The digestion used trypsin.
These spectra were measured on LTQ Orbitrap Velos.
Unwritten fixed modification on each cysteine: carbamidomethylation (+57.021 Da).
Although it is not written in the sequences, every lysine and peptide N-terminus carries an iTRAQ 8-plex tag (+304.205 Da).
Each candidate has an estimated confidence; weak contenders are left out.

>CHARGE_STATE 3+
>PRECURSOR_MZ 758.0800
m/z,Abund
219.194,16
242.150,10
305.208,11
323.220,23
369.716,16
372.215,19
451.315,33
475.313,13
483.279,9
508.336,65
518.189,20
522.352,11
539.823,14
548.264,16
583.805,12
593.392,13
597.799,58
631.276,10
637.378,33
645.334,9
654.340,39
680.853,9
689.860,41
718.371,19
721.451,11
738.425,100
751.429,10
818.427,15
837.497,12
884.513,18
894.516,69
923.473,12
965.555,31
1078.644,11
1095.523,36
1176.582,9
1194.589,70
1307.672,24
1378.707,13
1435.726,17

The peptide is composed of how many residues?
Residue count: 17.

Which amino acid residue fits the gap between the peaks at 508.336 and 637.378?
The step is 129.042; glutamate (E) has residue mass 129.043 and matches it.

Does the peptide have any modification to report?
The answer is no.

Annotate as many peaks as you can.
y1 = 451.315; y2 = 508.336; y3 = 637.378; y4 = 738.425; y4^2 = 369.716; y5 = 837.497; y6 = 894.516; y7 = 965.555; y7^2 = 483.279; y8 = 1078.644; y8^2 = 539.823; b2 = 475.313; b4 = 751.429; b6 = 923.473; b8 = 1095.523; b9 = 1194.589; b10 = 1307.672; b11 = 1378.707; b12 = 1435.726; b9-H2O = 1176.582; internal LAG = 242.150

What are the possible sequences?
- AVFEGDDGVLAGVTEGK, probability 99%

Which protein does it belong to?
6-phosphogluconate dehydrogenase NADP-binding domain-containing protein (PTTT1_LOCUS2294, A0A8J9X0U6), residues 83 to 99.

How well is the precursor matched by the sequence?
The m/z calculates to 758.0809, so the error is -1.2 ppm.